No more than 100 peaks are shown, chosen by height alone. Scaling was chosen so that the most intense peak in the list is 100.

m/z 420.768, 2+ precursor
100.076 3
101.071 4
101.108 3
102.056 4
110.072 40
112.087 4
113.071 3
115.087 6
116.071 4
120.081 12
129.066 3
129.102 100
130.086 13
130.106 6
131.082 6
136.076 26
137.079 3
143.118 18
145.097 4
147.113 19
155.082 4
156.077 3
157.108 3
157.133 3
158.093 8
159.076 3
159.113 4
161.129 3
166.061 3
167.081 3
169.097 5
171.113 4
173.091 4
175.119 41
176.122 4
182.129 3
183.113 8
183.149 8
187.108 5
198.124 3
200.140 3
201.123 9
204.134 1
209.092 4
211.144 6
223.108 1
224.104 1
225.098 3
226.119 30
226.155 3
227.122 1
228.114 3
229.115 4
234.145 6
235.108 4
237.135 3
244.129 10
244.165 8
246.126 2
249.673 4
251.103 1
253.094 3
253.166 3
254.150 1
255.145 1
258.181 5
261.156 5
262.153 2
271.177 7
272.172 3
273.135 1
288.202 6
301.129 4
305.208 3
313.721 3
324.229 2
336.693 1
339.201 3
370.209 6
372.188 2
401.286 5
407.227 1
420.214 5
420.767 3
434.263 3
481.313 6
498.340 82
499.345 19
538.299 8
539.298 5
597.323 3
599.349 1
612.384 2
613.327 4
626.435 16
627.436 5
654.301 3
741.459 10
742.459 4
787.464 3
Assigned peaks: 175.119 [y1 +R]; 288.202 [y2 +L]; 401.286 [y3 +I]; 498.340 [y4 +P]; 249.673 [y4 2+]; 626.435 [y5 +K]; 313.721 [y5 2+]; 741.459 [y6 +D]; 157.108 [y1-H2O]; 158.093 [y1-NH3]; 271.177 [y2-NH3]; 481.313 [y4-NH3]; 305.208 [y5-NH3 2+]; 187.108 [a2]; 420.767 [p 2+]; 324.229 [internal PIL]; 101.108 [imm. K]; 112.087 [imm. R-NH3]; 176.122 [y1 M+1]; 499.345 [y4 M+1]; 627.436 [y5 M+1]; 742.459 [y6 M+1]
Candidate: VDKPILR
Confidence: secure
Could also be: none in contention
Mods: none
Theoretical neutral mass: 839.5229 Da
Bonds covered: 6 of 6
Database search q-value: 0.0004
Protein match: aspartyl aminopeptidase (NCU00122, Q7RYK7)
Location: 195-201
Order taken from the database: none

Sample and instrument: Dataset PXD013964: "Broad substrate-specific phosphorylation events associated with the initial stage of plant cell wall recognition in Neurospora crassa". Sample organism: Neurospora crassa. Sample details: strain: FGSC 2489; genotype: wild type; medium: Vogel's salts, pre-grown on 2% sucrose; treatment: glucomannodextrins; dose: 2 mM; time: 2 minute. Digest: trypsin. What were the spectra measured on? Q Exactive.